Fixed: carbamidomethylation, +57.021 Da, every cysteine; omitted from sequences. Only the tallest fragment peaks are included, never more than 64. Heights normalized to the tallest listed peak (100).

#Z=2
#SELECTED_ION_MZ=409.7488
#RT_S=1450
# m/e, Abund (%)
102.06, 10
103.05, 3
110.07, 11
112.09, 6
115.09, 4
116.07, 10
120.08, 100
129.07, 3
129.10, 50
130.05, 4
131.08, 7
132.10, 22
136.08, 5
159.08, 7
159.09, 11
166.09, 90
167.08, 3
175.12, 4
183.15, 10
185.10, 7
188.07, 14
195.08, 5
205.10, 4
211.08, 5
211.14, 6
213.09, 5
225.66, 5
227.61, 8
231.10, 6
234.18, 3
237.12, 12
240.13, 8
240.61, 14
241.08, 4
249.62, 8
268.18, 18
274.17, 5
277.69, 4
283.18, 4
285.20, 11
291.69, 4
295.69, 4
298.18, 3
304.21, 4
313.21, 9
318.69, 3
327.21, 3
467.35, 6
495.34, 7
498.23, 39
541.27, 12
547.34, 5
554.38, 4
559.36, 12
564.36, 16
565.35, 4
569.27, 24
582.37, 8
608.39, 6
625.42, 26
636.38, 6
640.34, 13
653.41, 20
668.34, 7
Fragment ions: {"y1": 166.09, "y2": 237.12, "b2": 285.20, "b4": 495.34, "b5": 582.37, "b5++": 291.69, "b6": 653.41, "b6++": 327.21, "b2-NH3": 268.18, "b5-H2O": 564.36, "b5-NH3": 565.35, "b5-NH3++": 283.18, "b6-NH3": 636.38, "b6-NH3++": 318.69, "a4": 467.35, "a5": 554.38, "a6": 625.42, "internal-SA-CO": 131.08, "internal-SA": 159.08, "internal-PL-CO": 183.15, "internal-PL": 211.14, "internal-PLS": 298.18, "imm(R-NH3)": 112.09, "imm(F)": 120.08}
Putative IDs:
#1 KRPLSAF (prob. 0.95)
Formula: C38H63N11O9
Error: +2.5 ppm
Intensity explained: 50%
Cleavages seen: 4 of 6
Precursor neutral mass: 817.483 Da
Specificity: one end was not made by the enzyme
Residues the ladder does not order: K1-R2, P3-L4

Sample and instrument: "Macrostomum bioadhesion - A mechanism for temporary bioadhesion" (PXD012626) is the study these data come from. The sample was taken from Macrostomum lignano. Recorded for this sample: strain: DV1; material: tail tissue; extract: deglycosylated. Protein cleavage by Lys-N. The measurements used Q Exactive as the mass spectrometer and HCD for fragmentation.